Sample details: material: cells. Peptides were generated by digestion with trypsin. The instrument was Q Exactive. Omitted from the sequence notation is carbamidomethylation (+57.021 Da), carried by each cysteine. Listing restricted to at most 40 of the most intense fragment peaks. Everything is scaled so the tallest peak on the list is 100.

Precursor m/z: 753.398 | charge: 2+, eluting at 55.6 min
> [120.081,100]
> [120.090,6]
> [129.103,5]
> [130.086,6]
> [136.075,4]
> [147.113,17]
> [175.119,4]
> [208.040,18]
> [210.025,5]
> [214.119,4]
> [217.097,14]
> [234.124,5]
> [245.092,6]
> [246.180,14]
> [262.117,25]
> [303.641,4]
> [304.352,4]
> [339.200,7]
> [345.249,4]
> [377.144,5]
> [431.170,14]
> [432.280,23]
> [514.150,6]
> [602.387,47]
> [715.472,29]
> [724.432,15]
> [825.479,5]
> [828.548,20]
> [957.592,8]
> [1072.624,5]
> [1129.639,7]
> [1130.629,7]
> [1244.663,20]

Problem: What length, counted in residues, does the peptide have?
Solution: Number of residues: 14.

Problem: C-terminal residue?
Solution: It is lysine (K).

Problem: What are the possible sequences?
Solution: FNDGDELLGISVVK, firm

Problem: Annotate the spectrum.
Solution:
120.08: imm F
129.10: y(1)-H2O
130.09: y(1)-NH3
147.11: y(1)
234.12: a(2)
245.09: b(2)-NH3
246.18: y(2)
262.12: b(2)
345.25: y(3)
377.14: b(3)
432.28: y(4)
602.39: y(6)
715.47: y(7)
828.55: y(8)
957.59: y(9)
1072.62: y(10)
1129.64: y(11)
1244.66: y(12)

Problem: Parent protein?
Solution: DNA gyrase subunit A (gyrA, A0A9R0NQ08), residues 704 to 717.

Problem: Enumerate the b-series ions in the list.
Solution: b2 and b3.

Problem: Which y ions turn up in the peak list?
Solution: y1, y2, y3, y4, y6, y7, y8, y9, y10, y11 and y12.